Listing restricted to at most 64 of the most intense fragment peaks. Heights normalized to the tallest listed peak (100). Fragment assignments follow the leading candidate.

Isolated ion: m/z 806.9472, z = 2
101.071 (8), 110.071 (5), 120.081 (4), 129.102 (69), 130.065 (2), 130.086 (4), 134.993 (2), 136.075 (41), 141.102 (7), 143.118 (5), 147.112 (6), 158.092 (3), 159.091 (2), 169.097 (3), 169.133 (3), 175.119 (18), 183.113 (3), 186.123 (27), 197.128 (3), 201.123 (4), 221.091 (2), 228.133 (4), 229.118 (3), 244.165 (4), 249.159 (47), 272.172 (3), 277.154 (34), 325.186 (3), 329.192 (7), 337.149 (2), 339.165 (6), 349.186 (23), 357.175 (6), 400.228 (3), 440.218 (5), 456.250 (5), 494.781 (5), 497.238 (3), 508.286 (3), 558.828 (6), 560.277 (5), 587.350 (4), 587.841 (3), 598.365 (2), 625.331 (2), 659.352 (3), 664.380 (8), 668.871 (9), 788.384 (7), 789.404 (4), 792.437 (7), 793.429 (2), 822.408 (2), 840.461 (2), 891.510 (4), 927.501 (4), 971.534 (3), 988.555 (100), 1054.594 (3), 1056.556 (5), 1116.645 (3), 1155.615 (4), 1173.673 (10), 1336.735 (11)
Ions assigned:
ion	m/z
y1 +R	175.119
y4 +AYV	508.286
y6 +GV	664.380
y7 +Q	792.437
y8 +V	891.510
y9 +P	988.555
y9²⁺	494.781
y10 +K	1116.645
y10²⁺	558.828
y11 +G	1173.673
y12 +Y	1336.735
y12²⁺	668.871
b2 +YI	277.154
b3 +Y	440.218
b4 +G	497.238
b5 +K	625.331
y1-NH3	158.092
y9-NH3	971.534
a2	249.159
int PV-CO	169.133
int GK	186.123
int PV	197.128
int YG	221.091
int VQ	228.133
int PVQ	325.186
int YGK	349.186
imm Q	101.071
imm Y	136.075
Interpretation: YIYGKPVQGVAYVR, probability 99%
Elemental formula: C77H117N19O19; Monoisotopic mass: 1611.8773 Da; Mass error: +1.6 ppm; Share of listed intensity explained: 65%; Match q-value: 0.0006; Observed mass: 1611.880 Da

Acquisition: Protease: trypsin. Mass spectrometer: Q Exactive HF-X.